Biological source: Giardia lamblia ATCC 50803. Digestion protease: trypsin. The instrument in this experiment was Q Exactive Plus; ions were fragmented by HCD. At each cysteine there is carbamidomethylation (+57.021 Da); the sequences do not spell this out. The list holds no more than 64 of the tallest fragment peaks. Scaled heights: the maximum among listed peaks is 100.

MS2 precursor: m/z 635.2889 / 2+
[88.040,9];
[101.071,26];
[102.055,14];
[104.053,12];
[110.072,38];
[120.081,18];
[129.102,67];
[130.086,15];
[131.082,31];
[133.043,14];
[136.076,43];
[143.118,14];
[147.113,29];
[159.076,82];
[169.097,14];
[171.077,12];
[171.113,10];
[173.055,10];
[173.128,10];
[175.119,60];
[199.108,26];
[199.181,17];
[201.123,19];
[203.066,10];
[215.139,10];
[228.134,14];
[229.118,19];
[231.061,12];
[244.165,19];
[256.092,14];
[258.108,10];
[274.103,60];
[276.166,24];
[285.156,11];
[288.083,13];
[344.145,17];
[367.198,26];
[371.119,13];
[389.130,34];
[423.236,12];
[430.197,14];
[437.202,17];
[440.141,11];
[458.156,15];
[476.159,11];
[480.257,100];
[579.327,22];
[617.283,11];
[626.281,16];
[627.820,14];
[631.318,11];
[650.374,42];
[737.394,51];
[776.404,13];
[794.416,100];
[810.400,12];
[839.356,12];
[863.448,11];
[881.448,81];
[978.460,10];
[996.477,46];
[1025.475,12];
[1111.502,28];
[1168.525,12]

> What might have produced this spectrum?
TGDDSGTGVGFTR
Confidence: firm, 99%

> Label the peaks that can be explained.
88.040 → imm. D
120.081 → imm. F
131.082 → a2
159.076 → b2
173.055 → GD internal
175.119 → y1
203.066 → DS internal
231.061 → DD internal
256.092 → b3-H2O
274.103 → b3
276.166 → y2
288.083 → GDD internal
371.119 → b4-H2O
389.130 → b4
423.236 → y3
458.156 → b5-H2O
476.159 → b5
480.257 → y4
579.327 → y5
626.281 → precursor-H2O 2+
737.394 → y7
776.404 → y8-H2O
794.416 → y8
881.448 → y9
978.460 → y10-H2O
996.477 → y10
1111.502 → y11
1168.525 → y12

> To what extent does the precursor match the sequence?
The expected m/z is 635.2889, making the error 0.0 ppm.